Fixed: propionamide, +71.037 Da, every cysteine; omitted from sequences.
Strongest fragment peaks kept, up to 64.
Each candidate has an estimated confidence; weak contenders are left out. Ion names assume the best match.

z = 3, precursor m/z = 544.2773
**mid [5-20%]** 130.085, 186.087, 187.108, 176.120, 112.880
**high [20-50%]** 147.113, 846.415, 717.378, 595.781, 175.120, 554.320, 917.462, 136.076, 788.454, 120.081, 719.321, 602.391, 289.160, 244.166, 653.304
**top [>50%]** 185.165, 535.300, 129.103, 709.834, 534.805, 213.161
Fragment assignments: y1+ 175.120 | y5+ 554.320 | y6+ 717.378 | y7+ 846.415 | y8+ 917.462 | y11++ 595.781 | y12++ 653.304 | y13++ 709.834 | b2+ 213.161 | a2+ 185.165 | Y immonium 136.076
Peptide: IVLDSDAAEYGGHKR (prob. 0.99)
Modified residues: none; Theoretical neutral mass: 1629.8111 Da; Error: -0.6 ppm; Bond coverage: 8 of 14; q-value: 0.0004

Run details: Sample species: Bos taurus. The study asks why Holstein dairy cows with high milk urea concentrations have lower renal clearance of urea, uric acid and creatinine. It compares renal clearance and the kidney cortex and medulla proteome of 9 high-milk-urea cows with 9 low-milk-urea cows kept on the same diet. Recorded for this sample: strain: German Holstein; material: kidney cortex and medulla; medium: total mixed ration, 15% crude protein. Proteins were digested with trypsin. For these measurements the instrument was Q Exactive HF.